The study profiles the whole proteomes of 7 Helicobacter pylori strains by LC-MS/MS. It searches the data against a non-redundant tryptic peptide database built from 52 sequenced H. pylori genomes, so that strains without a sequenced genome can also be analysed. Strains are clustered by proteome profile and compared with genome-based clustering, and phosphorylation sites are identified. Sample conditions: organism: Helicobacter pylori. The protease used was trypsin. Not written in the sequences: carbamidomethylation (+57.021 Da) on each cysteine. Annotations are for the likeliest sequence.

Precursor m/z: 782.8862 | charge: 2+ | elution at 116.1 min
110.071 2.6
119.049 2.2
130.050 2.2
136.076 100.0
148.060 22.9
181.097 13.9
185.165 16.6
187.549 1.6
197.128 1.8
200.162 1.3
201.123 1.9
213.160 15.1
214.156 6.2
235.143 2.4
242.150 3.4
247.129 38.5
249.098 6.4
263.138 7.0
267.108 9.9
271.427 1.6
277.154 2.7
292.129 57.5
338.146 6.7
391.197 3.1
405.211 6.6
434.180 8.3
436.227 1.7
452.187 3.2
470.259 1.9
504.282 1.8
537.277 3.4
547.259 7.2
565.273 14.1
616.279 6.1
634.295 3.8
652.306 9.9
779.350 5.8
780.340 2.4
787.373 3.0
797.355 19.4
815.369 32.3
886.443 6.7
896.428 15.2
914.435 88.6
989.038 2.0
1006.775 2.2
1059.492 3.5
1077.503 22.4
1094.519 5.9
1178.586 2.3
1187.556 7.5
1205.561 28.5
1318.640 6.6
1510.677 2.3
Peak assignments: y1 +E (148.060); y2 +V (247.129); b2 +EH (267.108); b3 +A (338.146); b4 +N (452.187); b5 +L (565.273); b6 +S (652.306); b7 +Y (815.369); b8 +V (914.435); b9 +Y (1077.503); b10 +Q (1205.561); b11 +I (1318.640); y1-H2O (130.050); y4-H2O (470.259); b2-H2O (249.098); b4-H2O (434.180); b5-H2O (547.259); b6-H2O (634.295); b7-H2O (797.355); b8-H2O (896.428); b9-H2O (1059.492); b10-H2O (1187.556); a5 (537.277); a7 (787.373); a8 (886.443); internal-IV-CO (185.165); internal-LS (201.123); internal-IV (213.160); internal-QI-CO (214.156); internal-YV-CO (235.143); internal-QI (242.150); internal-YV (263.138); internal-YQ (292.129); internal-VYQ (391.197); internal-YQI (405.211); internal-HANL (436.227); internal-VYQI (504.282); immonium H (110.071); immonium Y (136.076)
Peptide call: EHANLSYVYQIVE - 99%
Modified residues: none
Elemental formula: C71H105N17O23
Intensity explained: 92%
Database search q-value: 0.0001
Neutral mass: 1563.758 Da